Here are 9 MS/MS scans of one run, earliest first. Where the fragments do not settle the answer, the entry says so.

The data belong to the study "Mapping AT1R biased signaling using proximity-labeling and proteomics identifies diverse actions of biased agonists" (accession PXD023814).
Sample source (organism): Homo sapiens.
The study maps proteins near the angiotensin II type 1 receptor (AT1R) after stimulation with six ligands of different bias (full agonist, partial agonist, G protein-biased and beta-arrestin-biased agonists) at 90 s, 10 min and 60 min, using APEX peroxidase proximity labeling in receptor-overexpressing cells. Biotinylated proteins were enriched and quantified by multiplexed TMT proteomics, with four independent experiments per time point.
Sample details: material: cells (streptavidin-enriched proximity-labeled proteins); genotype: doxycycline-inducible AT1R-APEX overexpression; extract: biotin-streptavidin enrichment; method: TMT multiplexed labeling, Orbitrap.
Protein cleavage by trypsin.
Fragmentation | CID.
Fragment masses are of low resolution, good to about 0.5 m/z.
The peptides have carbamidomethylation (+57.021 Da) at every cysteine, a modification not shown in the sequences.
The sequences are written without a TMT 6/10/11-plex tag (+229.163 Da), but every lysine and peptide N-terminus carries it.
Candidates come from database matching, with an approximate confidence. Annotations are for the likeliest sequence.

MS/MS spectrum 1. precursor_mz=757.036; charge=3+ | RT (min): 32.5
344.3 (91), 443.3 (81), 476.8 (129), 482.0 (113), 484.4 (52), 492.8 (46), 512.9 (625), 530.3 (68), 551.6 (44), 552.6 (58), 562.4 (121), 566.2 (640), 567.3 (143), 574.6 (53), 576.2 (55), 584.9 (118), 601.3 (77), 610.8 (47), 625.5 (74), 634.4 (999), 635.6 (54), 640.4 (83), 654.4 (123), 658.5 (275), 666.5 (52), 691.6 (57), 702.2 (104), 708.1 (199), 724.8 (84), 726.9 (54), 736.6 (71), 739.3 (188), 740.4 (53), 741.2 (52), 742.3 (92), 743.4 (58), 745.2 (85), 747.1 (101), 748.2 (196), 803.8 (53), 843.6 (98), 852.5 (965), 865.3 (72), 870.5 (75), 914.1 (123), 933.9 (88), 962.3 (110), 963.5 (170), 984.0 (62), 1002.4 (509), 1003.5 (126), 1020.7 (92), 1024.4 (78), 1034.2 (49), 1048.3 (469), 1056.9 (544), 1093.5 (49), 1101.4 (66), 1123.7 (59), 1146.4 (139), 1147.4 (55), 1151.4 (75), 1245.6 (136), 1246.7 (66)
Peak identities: 344.3 (b1), 443.3 (b2), 482.0 (y8²⁺), 512.9 (b8²⁺), 530.3 (b3), 562.4 (b9²⁺), 566.2 (y4), 567.3 (y4 13C), 601.3 (b4), 610.8 (b10²⁺), 640.4 (b5-H2O), 654.4 (b11²⁺), 658.5 (b5), 742.3 (b6-NH3 or b13-H2O²⁺), 843.6 (b15-H2O²⁺), 852.5 (b15²⁺), 865.3 (y7), 914.1 (y17²⁺), 933.9 (b16²⁺), 962.3 (y8), 963.5 (y18²⁺), 1024.4 (b8), 1048.3 (b18²⁺), 1123.7 (b9), 1146.4 (y10), 1147.4 (y10 13C), 1245.6 (y11), 1246.7 (y11 13C)
Match: NVSAGTQDVPSPPSDYVER with a sodium ion in place of a proton (+21.982 Da) (unlocalised), 0.90
Neutral mass: 2268.086 Da

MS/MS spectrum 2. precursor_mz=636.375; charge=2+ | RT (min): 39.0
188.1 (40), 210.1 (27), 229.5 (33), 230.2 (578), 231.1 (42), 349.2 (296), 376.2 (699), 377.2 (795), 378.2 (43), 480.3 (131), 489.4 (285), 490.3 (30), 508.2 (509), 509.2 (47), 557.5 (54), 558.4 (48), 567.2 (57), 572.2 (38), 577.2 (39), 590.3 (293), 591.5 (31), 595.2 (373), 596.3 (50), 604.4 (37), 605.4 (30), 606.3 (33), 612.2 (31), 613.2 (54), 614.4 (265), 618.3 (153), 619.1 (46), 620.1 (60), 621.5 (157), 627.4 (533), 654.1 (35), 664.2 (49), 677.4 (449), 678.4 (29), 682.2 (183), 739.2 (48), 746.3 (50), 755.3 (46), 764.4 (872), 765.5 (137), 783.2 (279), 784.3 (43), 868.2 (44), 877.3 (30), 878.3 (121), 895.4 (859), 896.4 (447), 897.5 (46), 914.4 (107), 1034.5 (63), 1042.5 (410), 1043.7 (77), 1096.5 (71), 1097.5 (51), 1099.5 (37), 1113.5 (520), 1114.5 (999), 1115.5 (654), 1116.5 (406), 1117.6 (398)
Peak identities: 349.2 (a1), 376.2 (y1), 377.2 (b1), 378.2 (b1 13C), 480.3 (a2), 489.4 (y2), 508.2 (b2), 509.2 (b2 13C), 567.2 (a3), 577.2 (b3-H2O), 590.3 (y3), 591.5 (y3 13C), 595.2 (b3), 596.3 (b3 13C), 627.4 (precursor-H2O²⁺), 664.2 (b4-H2O), 677.4 (y4), 678.4 (y4 13C), 682.2 (b4), 746.3 (y5-H2O), 755.3 (a5), 764.4 (y5), 765.5 (y5 13C), 783.2 (b5), 784.3 (b5 13C), 878.3 (b6-H2O or y6-NH3), 895.4 (y6)
Match: FMSSTLK, 0.99
PTMs: only the fixed ones
Bond coverage: 6 of 6
Neutral mass: 1270.735 Da
Termini: one end was not made by the enzyme

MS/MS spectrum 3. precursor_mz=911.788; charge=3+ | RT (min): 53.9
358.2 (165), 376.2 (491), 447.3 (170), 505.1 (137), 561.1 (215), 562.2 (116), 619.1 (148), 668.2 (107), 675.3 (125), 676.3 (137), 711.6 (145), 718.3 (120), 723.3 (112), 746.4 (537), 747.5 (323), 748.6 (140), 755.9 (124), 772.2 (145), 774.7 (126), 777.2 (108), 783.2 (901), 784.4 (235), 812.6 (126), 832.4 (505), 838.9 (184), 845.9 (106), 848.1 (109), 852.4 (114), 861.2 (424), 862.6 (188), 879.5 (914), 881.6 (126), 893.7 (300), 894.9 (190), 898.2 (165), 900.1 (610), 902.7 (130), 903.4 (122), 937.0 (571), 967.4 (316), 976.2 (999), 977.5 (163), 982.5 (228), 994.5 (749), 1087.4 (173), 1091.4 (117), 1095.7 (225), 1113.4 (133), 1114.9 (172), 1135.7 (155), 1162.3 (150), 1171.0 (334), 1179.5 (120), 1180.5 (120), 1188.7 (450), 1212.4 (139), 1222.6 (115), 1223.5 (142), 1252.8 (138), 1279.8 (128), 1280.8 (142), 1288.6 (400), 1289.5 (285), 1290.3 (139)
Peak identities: 358.2 (b1 or y1-H2O), 376.2 (y1), 447.3 (y2), 505.1 (b2), 561.1 (y3), 668.2 (b3), 675.3 (y4), 711.6 (b10²⁺), 746.4 (y5), 747.5 (y5 13C), 755.9 (y12²⁺), 783.2 (b4), 784.4 (b4 13C), 861.2 (y6), 879.5 (b13²⁺), 937.0 (b14²⁺), 976.2 (y7 or y16²⁺), 982.5 (b6), 994.5 (b15²⁺), 1113.4 (y8), 1114.9 (y18²⁺), 1179.5 (b19²⁺ or y19-H2O²⁺), 1188.7 (y19²⁺), 1212.4 (y9), 1223.5 (b8)
Match: QFYDQALQQAVVDDDANNAK + a sodium ion in place of a proton (+21.982 Da) (site open), 0.90
Neutral mass: 2732.342 Da

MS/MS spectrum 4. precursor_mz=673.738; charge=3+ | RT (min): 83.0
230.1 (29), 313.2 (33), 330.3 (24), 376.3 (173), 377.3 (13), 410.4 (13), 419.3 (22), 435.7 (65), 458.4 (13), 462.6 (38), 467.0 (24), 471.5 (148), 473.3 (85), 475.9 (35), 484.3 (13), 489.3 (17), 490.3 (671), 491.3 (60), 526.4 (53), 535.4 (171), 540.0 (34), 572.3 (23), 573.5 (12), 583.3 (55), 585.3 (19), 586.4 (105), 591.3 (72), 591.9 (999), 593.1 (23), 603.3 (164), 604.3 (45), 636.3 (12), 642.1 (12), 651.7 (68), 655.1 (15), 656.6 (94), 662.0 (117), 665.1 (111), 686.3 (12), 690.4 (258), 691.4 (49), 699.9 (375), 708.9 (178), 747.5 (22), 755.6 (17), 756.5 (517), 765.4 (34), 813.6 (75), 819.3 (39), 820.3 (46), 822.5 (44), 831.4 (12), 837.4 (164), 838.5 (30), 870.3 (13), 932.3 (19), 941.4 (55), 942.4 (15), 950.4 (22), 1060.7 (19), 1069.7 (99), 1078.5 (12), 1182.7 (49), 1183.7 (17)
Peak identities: 376.3 (y1), 377.3 (y1 13C), 419.3 (y5²⁺), 435.7 (b7²⁺), 471.5 (b8²⁺), 473.3 (y2-NH3), 475.9 (y6²⁺), 490.3 (y2), 491.3 (y2 13C), 526.4 (b9-H2O²⁺), 535.4 (b9²⁺), 540.0 (y7²⁺), 586.4 (b4), 591.9 (b10²⁺), 603.3 (y3), 604.3 (y3 13C), 656.6 (b11-H2O²⁺), 690.4 (y4), 691.4 (y4 13C), 699.9 (b12-H2O²⁺), 756.5 (b13-H2O²⁺), 765.4 (b13²⁺), 822.5 (b14²⁺), 837.4 (y5), 838.5 (y5 13C), 941.4 (b8), 942.4 (b8 13C), 1069.7 (b9), 1182.7 (b10), 1183.7 (b10 13C)
Match: SLGVLNGAQLFSLNK, 0.99
PTMs: only the fixed ones
Bond coverage: 9 of 14
Neutral mass: 2018.192 Da
Termini: one end was not made by the enzyme

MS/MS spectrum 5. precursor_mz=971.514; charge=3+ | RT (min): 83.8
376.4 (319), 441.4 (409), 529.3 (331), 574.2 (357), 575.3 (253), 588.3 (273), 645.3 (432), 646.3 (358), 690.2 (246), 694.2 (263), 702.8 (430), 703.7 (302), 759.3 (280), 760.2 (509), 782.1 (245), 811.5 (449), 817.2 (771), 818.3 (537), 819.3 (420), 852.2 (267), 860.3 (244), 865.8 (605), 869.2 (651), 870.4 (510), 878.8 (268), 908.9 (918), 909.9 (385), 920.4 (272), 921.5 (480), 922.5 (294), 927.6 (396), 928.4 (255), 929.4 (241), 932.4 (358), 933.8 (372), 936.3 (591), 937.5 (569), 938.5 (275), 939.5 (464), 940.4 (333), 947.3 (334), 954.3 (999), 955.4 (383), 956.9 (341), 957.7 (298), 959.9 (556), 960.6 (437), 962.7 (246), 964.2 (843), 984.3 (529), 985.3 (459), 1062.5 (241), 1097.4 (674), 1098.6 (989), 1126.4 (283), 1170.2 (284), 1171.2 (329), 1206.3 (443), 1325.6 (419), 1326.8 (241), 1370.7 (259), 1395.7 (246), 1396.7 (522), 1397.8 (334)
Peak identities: 529.3 (b3), 574.2 (y5), 645.3 (y6), 759.3 (b11²⁺), 782.1 (y7), 817.2 (b5), 852.2 (y8-NH3 or b13²⁺), 869.2 (y8), 908.9 (b14²⁺), 964.2 (b6), 984.3 (y9), 1097.4 (y10), 1170.2 (b19²⁺), 1395.7 (y13)
Match: SVLCQFPSQQIANILDSHAATLNR, 0.90
PTMs: only the fixed ones
Bond coverage: 10 of 23
Neutral mass: 2911.520 Da
Termini: one end was not made by the enzyme

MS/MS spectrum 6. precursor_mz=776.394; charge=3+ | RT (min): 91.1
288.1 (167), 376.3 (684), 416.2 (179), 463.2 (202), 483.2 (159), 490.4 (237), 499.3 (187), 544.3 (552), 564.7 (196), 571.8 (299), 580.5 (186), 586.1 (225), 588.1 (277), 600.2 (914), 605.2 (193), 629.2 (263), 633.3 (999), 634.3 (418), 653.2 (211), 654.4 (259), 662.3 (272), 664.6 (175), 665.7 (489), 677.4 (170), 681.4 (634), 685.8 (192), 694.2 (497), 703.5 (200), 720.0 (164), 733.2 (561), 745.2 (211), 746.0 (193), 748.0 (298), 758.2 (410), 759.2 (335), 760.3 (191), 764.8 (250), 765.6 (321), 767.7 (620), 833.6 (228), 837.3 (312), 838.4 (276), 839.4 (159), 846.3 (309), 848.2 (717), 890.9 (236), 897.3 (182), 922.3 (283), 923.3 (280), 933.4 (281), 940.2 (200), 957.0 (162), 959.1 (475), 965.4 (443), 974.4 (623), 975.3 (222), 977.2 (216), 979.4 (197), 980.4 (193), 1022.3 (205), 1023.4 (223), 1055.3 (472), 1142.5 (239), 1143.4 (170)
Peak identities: 288.1 (y2), 483.2 (y8²⁺), 605.2 (b3), 633.3 (y5), 634.3 (y5 13C), 653.2 (b9²⁺), 703.5 (y12²⁺), 837.3 (y7), 848.2 (b13²⁺), 922.3 (b6), 965.4 (y8), 979.4 (b7), 1022.3 (y9), 1142.5 (b8), 1143.4 (b8 13C)
Match: PDYFAVGYYGQGFPTFLR, 0.99
PTMs: only the fixed ones
Bond coverage: 9 of 17
Neutral mass: 2326.160 Da

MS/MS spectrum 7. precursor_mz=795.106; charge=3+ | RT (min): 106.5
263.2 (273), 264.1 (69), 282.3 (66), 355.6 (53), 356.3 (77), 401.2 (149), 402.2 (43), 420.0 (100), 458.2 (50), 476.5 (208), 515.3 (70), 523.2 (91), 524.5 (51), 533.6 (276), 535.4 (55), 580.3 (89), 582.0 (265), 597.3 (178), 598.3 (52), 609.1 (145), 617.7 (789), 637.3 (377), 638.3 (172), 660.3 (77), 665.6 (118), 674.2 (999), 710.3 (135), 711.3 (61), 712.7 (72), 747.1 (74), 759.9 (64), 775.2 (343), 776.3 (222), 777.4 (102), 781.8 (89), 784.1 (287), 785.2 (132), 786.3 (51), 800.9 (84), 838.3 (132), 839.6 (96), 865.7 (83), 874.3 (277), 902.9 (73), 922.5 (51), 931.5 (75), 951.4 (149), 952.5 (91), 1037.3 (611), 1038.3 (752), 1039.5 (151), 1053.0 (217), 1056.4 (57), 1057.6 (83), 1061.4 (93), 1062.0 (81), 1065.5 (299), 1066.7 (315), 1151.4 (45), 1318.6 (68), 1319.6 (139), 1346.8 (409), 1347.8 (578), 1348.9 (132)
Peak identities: 263.2 (y2), 355.6 (b5²⁺), 401.2 (b2), 402.2 (b2 13C), 523.2 (y4), 580.3 (y5 or b4-NH3), 582.0 (b9²⁺), 597.3 (b4), 598.3 (b4 13C), 617.7 (b10²⁺), 637.3 (y6), 638.3 (y6 13C), 674.2 (b11²⁺), 710.3 (b5), 711.3 (b5 13C), 800.9 (b14²⁺), 838.3 (b6), 874.3 (b15²⁺), 951.4 (b7), 952.5 (b7 13C), 1037.3 (y10), 1061.4 (b19²⁺), 1065.5 (b8), 1318.6 (y13), 1346.8 (b11)
Match: GNPVLQLNPALPGVFGGPYPF, 0.99
PTMs: only the fixed ones
Bond coverage: 13 of 20
Neutral mass: 2382.296 Da
Termini: one end was not made by the enzyme

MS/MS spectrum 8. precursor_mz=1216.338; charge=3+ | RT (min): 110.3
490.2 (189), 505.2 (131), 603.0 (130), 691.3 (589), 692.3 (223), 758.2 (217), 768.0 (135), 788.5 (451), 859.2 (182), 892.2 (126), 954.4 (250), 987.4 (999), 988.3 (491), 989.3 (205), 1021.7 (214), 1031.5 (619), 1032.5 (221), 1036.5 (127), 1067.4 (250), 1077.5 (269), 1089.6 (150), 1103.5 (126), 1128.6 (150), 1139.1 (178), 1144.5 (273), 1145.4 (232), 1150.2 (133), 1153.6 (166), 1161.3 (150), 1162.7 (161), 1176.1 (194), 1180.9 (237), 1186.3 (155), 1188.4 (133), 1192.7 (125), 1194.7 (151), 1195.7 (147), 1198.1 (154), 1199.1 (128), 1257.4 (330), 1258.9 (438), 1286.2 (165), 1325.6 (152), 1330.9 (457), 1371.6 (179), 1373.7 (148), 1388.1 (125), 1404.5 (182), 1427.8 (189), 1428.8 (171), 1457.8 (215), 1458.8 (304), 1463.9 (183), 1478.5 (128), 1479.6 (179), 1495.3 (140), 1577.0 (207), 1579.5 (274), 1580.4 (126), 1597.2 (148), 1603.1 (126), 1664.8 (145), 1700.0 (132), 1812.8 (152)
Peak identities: 490.2 (y2), 505.2 (b2), 691.3 (b4), 692.3 (b4 13C), 788.5 (y5 or b5), 987.4 (b7), 988.3 (b7 13C), 1036.5 (b17²⁺), 1128.6 (y8-NH3), 1186.3 (b20-H2O²⁺), 1258.9 (y9), 1330.9 (y22²⁺), 1371.6 (y10), 1457.8 (b12), 1458.8 (b25²⁺), 1579.5 (b27²⁺)
Match: FQSVPAQPGQTSPLLQYFGILLDQ(deam)GQLNK, 0.45 / FQSVPAQPGQTSPLLQ(deam)YFGILLDQGQLNK, 0.25 / FQSVPAQPGQ(deam)TSPLLQYFGILLDQGQLNK, 0.05
Same sequence; the site is what is uncertain.
Neutral mass: 3645.992 Da

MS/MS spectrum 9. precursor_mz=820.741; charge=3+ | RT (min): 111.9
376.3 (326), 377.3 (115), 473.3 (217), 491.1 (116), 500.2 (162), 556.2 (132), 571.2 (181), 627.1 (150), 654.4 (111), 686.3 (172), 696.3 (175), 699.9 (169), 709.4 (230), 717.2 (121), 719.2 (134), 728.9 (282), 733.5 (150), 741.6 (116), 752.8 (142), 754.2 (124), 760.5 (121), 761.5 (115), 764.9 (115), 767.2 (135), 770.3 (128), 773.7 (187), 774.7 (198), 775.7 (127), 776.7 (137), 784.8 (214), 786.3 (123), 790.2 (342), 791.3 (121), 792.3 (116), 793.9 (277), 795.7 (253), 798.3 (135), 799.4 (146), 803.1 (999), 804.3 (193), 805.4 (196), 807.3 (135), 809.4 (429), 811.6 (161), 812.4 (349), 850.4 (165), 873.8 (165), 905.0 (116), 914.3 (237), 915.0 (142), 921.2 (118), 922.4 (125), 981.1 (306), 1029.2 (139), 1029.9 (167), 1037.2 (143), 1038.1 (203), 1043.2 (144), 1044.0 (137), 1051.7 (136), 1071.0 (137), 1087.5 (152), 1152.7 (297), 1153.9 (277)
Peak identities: 473.3 (b2), 500.2 (y4), 686.3 (b4), 709.4 (y11²⁺ or b10-H2O²⁺), 773.7 (y12²⁺), 798.3 (b11²⁺), 981.1 (b14²⁺), 1051.7 (y17²⁺)
Match: ENVNVEEMFNCITELVLR and a sodium ion in place of a proton (+21.982 Da), position not fixed by the fragments, 0.35
Neutral mass: 2459.201 Da